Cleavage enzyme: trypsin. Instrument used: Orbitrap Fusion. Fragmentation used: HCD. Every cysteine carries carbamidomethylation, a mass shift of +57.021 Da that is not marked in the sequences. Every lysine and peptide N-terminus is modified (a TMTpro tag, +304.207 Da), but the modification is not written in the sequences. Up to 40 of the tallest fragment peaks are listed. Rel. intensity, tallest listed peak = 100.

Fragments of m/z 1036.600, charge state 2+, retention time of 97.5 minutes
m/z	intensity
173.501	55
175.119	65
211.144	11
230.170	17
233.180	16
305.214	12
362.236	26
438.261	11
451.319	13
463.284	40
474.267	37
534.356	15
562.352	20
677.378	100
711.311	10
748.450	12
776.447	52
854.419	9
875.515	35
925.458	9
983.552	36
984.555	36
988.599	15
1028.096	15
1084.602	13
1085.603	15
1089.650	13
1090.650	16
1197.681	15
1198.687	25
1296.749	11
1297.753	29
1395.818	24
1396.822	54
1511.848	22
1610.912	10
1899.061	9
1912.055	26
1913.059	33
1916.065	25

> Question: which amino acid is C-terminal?
The residue is arginine (R).

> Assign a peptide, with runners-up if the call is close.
{"GTVDVVLTPLVAEALDR": "99%"}

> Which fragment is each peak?
175.12 y_1+ | 474.27 y_4+ | 983.55 y_9+ | 1084.60 y_10+ | 1197.68 y_11+ | 1296.75 y_12+ | 1395.82 y_13+ | 362.24 b_1+ | 463.28 b_2+ | 562.35 b_3+ | 677.38 b_4+ | 776.45 b_5+ | 875.52 b_6+ | 988.60 b_7+ | 1089.65 b_8+ | 534.36 a_3+ | 748.45 a_5+ | 1028.10 p-NH3++ | 211.14 int(PL) | 305.21 tag ion | 984.56 y_9+ isotope | 1085.60 y_10+ isotope | 1090.65 b_8+ isotope

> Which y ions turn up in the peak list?
y1, y4, y9, y10, y11, y12 and y13.

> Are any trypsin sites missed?
The peptide contains none.